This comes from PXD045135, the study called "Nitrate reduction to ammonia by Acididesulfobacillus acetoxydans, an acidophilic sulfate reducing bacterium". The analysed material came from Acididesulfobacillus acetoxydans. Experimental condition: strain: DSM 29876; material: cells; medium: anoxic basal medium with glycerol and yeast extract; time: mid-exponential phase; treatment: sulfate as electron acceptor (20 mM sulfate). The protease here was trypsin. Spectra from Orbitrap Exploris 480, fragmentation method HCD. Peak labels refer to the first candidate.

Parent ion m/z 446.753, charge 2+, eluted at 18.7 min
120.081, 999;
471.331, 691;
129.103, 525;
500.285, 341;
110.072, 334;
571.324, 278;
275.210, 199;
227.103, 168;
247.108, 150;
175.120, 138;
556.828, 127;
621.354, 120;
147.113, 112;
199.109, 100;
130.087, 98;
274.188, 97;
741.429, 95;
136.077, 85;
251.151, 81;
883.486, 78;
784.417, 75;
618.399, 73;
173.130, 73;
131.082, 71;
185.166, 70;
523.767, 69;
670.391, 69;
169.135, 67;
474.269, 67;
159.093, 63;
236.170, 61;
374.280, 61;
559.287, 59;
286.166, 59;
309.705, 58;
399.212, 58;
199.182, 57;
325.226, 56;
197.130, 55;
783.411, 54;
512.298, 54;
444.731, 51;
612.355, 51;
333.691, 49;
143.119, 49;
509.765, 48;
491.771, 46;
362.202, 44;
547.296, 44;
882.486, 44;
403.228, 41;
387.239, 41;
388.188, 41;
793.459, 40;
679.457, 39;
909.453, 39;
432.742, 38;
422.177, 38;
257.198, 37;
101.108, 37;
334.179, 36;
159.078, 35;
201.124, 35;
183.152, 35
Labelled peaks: 147.113 [y1 +K]; 275.210 [y2 +K]; 374.280 [y3 +V]; 471.331 [y4 +P]; 236.170 [y4^2]; 618.399 [y5 +F]; 309.705 [y5^2]; 422.177 [b3 +(-17.03)-QYF]; 129.103 [y1-H2O]; 130.087 [y1-NH3]; 257.198 [y2-H2O]; 247.108 [a2]; 325.226 [internal PVK]; 101.108 [immonium K]; 120.081 [immonium F]; 136.077 [immonium Y]
Shortlist: {"(-17.03)-QYFPVKK": "high, 99%"}
Mods: cyclisation to pyroglutamate on the N-terminus | Elemental formula: C45H65N9O10 | Calculated mass: 891.4854 Da | Cleavages seen: 5 of 6 | Protein: ABC transporter (DEACI_2835, A0A8S0WGT0) | Location: 29-35 | Taxon: Acididesulfobacillus acetoxydans | Precursor neutral mass: 891.491 Da | Order not shown by the fragments: Q1-Y2
Looks chimeric with: GTLHWVSAGHAVPAEVR, 4+, precursor 447.49. Ions: 159.078 [b2]; 175.120 [y1]; 274.188 [y2]; 474.269 [y4]; 571.324 [y5]; 670.391 [y6]; 741.429 [y7]